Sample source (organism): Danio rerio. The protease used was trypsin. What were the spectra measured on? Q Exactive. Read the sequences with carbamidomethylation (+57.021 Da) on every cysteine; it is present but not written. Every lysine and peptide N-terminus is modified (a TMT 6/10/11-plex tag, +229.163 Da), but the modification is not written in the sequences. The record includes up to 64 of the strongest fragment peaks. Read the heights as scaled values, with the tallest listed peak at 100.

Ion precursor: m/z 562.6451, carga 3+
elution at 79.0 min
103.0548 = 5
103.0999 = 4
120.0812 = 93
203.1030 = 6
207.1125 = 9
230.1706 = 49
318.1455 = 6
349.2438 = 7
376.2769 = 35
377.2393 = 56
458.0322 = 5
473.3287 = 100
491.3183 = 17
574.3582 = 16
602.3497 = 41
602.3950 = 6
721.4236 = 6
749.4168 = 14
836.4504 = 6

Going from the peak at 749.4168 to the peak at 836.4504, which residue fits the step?
Taking the difference yields 87.0336, in agreement with serine (S), residue mass 87.0320.

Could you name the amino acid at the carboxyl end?
K, lysine.

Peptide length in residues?
Length: 10 residues.

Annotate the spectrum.
- y1, 376.28
- y2, 473.33
- b1, 377.24
- b3, 602.35
- b4, 749.42
- b5, 836.45
- a1, 349.24
- a3, 574.36
- a4, 721.42
- imm F, 120.08
- whole tag, 230.17

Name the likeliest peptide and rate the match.
FPQFSFTEPK
P(correct): 99%

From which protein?
ATP synthase-coupling factor 6, mitochondrial (atp5pf, B8JM34), residues 93 to 102.

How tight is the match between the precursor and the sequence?
Referenced to the computed m/z of 562.6483, the error is -5.7 ppm.